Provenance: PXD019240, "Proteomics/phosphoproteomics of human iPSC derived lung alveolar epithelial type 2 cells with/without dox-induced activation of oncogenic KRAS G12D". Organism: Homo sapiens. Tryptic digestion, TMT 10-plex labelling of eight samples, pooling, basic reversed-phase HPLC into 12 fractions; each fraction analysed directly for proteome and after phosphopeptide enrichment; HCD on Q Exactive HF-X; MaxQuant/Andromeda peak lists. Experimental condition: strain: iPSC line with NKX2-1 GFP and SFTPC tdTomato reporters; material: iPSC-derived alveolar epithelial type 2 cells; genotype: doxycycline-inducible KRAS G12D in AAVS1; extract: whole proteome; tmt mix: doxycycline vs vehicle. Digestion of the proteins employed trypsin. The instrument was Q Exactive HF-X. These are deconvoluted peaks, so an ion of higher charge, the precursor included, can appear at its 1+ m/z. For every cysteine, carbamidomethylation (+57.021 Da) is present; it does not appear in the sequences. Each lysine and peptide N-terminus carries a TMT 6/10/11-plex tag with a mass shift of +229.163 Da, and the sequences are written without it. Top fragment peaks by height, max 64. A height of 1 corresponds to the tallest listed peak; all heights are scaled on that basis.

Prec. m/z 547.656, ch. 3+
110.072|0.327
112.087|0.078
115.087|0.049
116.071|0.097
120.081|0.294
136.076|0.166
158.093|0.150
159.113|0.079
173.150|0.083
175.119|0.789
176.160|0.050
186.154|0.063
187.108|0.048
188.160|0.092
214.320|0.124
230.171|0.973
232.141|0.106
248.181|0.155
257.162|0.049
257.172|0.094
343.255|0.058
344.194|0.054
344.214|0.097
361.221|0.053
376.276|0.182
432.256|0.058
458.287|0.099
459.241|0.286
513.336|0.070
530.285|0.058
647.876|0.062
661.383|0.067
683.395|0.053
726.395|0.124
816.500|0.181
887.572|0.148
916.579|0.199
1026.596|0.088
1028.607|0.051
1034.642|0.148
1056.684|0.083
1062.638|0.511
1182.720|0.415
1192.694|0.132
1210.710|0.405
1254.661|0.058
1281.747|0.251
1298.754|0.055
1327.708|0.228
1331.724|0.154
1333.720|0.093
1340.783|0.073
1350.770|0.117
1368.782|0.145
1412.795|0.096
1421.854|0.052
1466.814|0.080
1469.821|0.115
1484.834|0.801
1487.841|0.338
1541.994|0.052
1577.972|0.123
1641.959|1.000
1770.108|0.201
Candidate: NDKVFFASVR
Confidence: 0.99
Modifications: only the fixed ones; Share of listed intensity explained: 38%; Backbone bonds with an ion: 8 of 9; Neutral mass: 1639.946 Da
Ions assigned: 175.119 is y1 +R, 361.221 is y3 +SV, 432.256 is y4 +A, 726.395 is y6 +FF, 1182.720 is y8 +KV, 344.214 is b1 +N, 459.241 is b2 +D, 816.500 is b3 +K, 458.287 is b4++ +V, 1062.638 is b5 +F, 158.093 is y1-NH3, 257.162 is y2-NH3, 344.194 is y3-NH3, 1034.642 is a5, 112.087 is R-NH3 immonium, 120.081 is F immonium, 230.171 is tag ion